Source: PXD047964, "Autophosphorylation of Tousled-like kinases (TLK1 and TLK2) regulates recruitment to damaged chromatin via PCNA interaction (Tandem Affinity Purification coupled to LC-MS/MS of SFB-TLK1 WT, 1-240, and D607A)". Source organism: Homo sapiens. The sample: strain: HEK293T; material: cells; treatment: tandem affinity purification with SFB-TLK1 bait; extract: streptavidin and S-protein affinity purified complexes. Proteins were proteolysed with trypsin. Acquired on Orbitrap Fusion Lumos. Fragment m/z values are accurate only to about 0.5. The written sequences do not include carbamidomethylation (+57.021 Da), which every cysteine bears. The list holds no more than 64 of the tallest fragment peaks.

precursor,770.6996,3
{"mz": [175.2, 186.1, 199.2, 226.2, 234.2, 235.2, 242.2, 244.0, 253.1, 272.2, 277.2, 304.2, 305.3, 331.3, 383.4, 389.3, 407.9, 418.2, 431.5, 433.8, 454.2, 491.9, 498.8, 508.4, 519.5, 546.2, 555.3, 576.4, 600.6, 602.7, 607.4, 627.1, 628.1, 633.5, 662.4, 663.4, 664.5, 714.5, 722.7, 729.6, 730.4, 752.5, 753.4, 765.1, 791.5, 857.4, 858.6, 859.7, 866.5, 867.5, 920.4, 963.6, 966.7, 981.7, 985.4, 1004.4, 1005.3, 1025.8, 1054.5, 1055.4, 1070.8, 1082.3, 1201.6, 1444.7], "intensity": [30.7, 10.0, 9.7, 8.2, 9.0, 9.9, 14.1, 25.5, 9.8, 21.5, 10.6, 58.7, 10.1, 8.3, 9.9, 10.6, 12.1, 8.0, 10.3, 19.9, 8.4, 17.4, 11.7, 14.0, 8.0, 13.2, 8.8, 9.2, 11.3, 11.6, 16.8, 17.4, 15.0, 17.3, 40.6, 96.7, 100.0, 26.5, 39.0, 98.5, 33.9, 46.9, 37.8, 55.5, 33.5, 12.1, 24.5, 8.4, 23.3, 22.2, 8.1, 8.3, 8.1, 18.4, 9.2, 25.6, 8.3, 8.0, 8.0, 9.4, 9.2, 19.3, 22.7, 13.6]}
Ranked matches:
#1 RINNEDN(-17.03)SQFKDHPTLNER (speculative, 35%)
#2 RINNEDNSQ(-17.03)FKDHPTLNER (speculative, 20%)
#3 RIN(-17.03)NEDNSQFKDHPTLNER (speculative, 15%)
#4 RINN(-17.03)EDNSQFKDHPTLNER (speculative, 5%)
#5 other (speculative, 25%)
These differ only in where the modification sits.
Measured neutral mass: 2309.077 Da
What each peak is (best match):
175.2 → y1 +R
304.2 → y2 +E
418.2 → y3 +N
729.6 → y6 +PTL
866.5 → y7 +H
433.8 → y7 2+
981.7 → y8 +D
555.3 → y9 2+ +K
1054.5 → b9
1201.6 → b10 +F
1444.7 → b12 +KD
722.7 → b12 2+
791.5 → b13 2+ +H
1004.4 → b17 2+
519.5 → b9-NH3 2+
242.2 → a2
765.1 → prec-H2O 3+
730.4 → y6 isotope